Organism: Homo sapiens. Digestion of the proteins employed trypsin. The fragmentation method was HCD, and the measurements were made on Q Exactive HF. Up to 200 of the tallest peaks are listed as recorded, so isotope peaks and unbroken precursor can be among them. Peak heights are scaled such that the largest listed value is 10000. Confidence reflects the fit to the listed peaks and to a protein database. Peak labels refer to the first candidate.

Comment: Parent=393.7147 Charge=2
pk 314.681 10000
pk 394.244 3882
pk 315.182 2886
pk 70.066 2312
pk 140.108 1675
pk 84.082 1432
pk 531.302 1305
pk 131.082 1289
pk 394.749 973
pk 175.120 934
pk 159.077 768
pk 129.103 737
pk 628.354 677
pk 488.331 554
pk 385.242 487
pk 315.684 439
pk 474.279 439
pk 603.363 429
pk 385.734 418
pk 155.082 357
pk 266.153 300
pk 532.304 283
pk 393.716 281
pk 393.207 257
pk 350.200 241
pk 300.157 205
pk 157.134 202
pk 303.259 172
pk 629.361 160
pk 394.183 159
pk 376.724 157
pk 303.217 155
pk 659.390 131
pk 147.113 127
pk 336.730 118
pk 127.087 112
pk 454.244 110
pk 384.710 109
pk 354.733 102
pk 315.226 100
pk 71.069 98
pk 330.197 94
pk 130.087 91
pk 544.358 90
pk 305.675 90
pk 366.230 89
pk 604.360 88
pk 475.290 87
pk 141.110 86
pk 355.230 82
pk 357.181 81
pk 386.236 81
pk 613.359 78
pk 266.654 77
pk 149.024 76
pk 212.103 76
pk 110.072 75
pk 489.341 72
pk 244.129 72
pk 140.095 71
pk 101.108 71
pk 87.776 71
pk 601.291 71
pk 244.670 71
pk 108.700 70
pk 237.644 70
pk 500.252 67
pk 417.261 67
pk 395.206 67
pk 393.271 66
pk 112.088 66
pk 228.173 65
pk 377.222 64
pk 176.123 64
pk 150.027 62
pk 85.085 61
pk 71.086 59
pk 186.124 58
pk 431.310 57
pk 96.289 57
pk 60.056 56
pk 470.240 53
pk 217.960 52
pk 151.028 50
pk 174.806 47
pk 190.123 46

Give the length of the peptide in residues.
Residue count: 9.

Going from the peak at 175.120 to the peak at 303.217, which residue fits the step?
A residue mass of 128.095, that of lysine (K), matches the observed gap of 128.097.

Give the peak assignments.
175.12	y1
303.22	y2
417.26	y4
474.28	y5
237.64	y5²⁺
531.30	y6
266.15	y6²⁺
628.35	y7
314.68	y7²⁺
350.20	y8²⁺
159.08	b2
131.08	a2
384.71	precursor-H2O²⁺
393.72	precursor²⁺
127.09	internal-PG-CO
155.08	internal-PG
186.12	internal-GK
212.10	internal-PGG
454.24	internal-PGGGGK
70.07	immonium P
84.08	immonium K-NH3
101.11	immonium K
112.09	immonium R-NH3
71.07	immonium P M+1
85.09	immonium K-NH3 M+1
176.12	y1 M+1
266.65	y6²⁺ M+1
315.18	y7²⁺ M+1
315.68	y7²⁺ M+2
532.30	y6 M+1
629.36	y7 M+1

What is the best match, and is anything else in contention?
SAPGGGGKR (near certain, 99%)